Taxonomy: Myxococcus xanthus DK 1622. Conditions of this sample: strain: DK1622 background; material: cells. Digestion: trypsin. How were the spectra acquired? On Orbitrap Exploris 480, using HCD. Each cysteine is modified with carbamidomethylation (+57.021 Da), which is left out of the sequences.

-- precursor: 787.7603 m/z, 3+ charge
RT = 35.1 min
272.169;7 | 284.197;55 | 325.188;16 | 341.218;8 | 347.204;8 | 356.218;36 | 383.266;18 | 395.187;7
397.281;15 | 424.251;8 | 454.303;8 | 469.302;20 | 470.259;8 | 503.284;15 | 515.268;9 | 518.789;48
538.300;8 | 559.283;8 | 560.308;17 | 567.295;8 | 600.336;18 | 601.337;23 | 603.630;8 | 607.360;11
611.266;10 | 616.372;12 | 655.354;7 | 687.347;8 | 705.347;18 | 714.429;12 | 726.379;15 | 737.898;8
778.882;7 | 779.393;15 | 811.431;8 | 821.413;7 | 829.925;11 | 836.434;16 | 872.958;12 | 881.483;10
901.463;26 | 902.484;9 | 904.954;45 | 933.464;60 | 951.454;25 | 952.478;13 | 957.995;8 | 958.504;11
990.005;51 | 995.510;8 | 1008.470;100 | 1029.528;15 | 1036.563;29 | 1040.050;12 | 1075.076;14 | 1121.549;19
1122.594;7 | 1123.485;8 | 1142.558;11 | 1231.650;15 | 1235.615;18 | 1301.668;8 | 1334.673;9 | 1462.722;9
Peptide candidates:
  VLAVLGPGEFFGEM(ox)AIISNKPR (0.90)
Molecular formula: C108H173N27O30S
Mass error: +1.2 ppm
Explained intensity: 37%
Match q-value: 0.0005
Protein match: Cyclic nucleotide-binding domain protein (MXAN_2702, Q1D8V4)
Residues: 51-72
Protein's organism: Myxococcus xanthus
Stretches of unproven order: V1-A3, P7-F11, G12-I16, S18-K20, P21-R22
Peak annotations:
272.169;7 (y2) | 284.197;55 (b3) | 325.188;16 (LGPG internal) | 341.218;8 (AVLG internal) | 347.204;8 (unknown) | 356.218;36 (unknown) | 383.266;18 (b4) | 395.187;7 (unknown)
397.281;15 (LAVL internal) | 424.251;8 (unknown) | 454.303;8 (unknown) | 469.302;20 (unknown) | 470.259;8 (unknown) | 503.284;15 (unknown) | 515.268;9 (unknown) | 518.789;48 (unknown)
538.300;8 (unknown) | 559.283;8 (unknown) | 560.308;17 (unknown) | 567.295;8 (unknown) | 600.336;18 (unknown) | 601.337;23 (y5) | 603.630;8 (unknown) | 607.360;11 (unknown)
611.266;10 (unknown) | 616.372;12 (unknown) | 655.354;7 (unknown) | 687.347;8 (unknown) | 705.347;18 (unknown) | 714.429;12 (y6) | 726.379;15 (unknown) | 737.898;8 (unknown)
778.882;7 (unknown) | 779.393;15 (unknown) | 811.431;8 (unknown) | 821.413;7 (unknown) | 829.925;11 (unknown) | 836.434;16 (unknown) | 872.958;12 (y16-CH4SO²⁺) | 881.483;10 (unknown)
901.463;26 (y17-CH4SO²⁺) | 902.484;9 (unknown) | 904.954;45 (y16²⁺) | 933.464;60 (y17²⁺) | 951.454;25 (unknown) | 952.478;13 (unknown) | 957.995;8 (unknown) | 958.504;11 (unknown)
990.005;51 (y18²⁺) | 995.510;8 (unknown) | 1008.470;100 (unknown) | 1029.528;15 (unknown) | 1036.563;29 (b20-H2O²⁺) | 1040.050;12 (unknown) | 1075.076;14 (unknown) | 1121.549;19 (unknown)
1122.594;7 (y21-H2O²⁺) | 1123.485;8 (unknown) | 1142.558;11 (unknown) | 1231.650;15 (y11) | 1235.615;18 (unknown) | 1301.668;8 (unknown) | 1334.673;9 (unknown) | 1462.722;9 (unknown)